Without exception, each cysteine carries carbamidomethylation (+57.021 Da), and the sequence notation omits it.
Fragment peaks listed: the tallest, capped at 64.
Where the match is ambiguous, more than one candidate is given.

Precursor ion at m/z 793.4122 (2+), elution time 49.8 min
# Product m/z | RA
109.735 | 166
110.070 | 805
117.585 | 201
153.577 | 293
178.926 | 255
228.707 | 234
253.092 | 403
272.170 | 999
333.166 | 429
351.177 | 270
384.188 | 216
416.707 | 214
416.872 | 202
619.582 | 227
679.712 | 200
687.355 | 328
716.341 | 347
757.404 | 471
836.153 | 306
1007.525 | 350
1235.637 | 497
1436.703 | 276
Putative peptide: NVHDLHIWAVEPR [0.90]
Modifications: none
Backbone bonds with an ion: 5 of 12
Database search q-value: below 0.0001
Fragment assignments: H immonium (110.070) | internal HD (253.092) | y2 (272.170) | b3-H2O (333.166) | b3 (351.177) | y3-NH3 (384.188) | b6 (716.341) | y6 (757.404) | y8 (1007.525) | y10 (1235.637)

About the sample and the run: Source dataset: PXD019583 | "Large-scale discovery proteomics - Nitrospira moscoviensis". The material is from Nitrospira moscoviensis. Conditions of this sample: run type: fraction series; strain: M-1; genome: NZ_CP011801.1; material: cells; medium: NOB mineral salts medium with nitrite; setting: membrane bioreactor, steady state; extract: soluble protein fraction, high pH reversed-phase fractionated; fraction: high pH fraction 6. Peptides were produced with trypsin as the protease. Instrument = Q Exactive.